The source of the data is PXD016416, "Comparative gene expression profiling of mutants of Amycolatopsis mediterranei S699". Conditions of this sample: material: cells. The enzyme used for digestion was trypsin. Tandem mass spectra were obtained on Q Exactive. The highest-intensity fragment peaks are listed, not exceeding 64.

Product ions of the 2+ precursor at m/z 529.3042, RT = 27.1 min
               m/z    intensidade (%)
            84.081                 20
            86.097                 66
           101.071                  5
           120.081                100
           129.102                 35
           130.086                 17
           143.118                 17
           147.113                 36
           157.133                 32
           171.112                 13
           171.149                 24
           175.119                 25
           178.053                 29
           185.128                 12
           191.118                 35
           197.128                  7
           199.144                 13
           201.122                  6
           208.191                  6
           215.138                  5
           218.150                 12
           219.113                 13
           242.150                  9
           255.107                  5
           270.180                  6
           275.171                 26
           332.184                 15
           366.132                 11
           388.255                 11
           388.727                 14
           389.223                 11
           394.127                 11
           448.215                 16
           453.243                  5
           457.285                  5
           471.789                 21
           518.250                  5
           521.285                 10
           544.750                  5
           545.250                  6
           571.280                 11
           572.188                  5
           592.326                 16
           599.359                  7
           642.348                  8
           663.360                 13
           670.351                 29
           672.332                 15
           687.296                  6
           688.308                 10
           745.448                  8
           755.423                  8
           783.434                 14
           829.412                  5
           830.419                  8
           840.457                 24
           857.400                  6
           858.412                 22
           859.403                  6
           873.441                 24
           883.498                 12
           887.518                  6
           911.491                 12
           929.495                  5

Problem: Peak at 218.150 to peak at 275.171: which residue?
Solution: The gap equals 57.021 and corresponds to glycine (G), which has a residue mass of 57.021.

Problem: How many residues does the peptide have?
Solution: The peptide is 10 residues long.

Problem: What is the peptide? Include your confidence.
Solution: {"DREAVVIGAK": "99%"}

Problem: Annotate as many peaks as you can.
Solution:
86.097,imm L/I
147.113,y1
129.102,y1-H2O
670.351,b6
275.171,y3
840.457,b8
471.789,y9++
84.081,imm K-NH3
130.086,y1-NH3
783.434,b7
218.150,y2
883.498,a9
911.491,b9
388.255,y4
571.280,b5
242.150,int(IGA)
270.180,int(AVV)
201.122,y2-NH3
255.107,b2-NH3